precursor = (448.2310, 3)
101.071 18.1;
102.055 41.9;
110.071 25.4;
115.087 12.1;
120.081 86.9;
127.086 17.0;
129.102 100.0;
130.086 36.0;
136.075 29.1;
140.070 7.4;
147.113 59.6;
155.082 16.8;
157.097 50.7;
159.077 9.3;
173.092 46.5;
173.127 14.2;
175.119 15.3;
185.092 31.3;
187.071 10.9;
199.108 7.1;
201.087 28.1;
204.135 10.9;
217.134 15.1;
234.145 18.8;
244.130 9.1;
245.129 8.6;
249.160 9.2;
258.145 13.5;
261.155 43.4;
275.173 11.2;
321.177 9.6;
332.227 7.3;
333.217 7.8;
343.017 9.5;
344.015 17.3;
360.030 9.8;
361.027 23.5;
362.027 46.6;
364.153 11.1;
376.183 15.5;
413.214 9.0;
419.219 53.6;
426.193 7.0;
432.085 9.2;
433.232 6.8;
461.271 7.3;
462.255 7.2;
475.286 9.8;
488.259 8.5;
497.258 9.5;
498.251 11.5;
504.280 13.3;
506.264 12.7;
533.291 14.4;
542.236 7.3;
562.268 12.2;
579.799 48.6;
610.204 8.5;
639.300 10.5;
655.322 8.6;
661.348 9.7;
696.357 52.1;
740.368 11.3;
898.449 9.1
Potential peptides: {"SPFEQHIKN[Deamidated]NK": "probable, 95%", "SPFEQHIKNN[Deamidated]K": "unlikely, 5%"}
Modifications: deamidation on N9; Formula: C59H91N17O19; Calculated mass: 1341.6677 Da; Precursor mass error: +2.6 ppm; Intensity explained: 51%; Neutral mass: 1341.671 Da
Peak annotations, assuming the first: imm. Q (101.071); imm. E (102.055); imm. H (110.071); imm. F (120.081); y1-H2O (129.102); y1-NH3 (130.086); y1 (147.113); a2 (157.097); b2 (185.092); y2-NH3 (244.130); y2 (261.155); y3 (376.183); y10+++ (419.219); y7-NH3++ (433.232); y8-H2O++ (497.258); y4 (504.280); y8++ (506.264); FEQH internal (542.236); y9++ (579.799)

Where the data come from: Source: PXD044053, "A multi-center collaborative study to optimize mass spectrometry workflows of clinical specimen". The biological material was derived from Homo sapiens. Proteolysis: trypsin. Precursors were fragmented using HCD.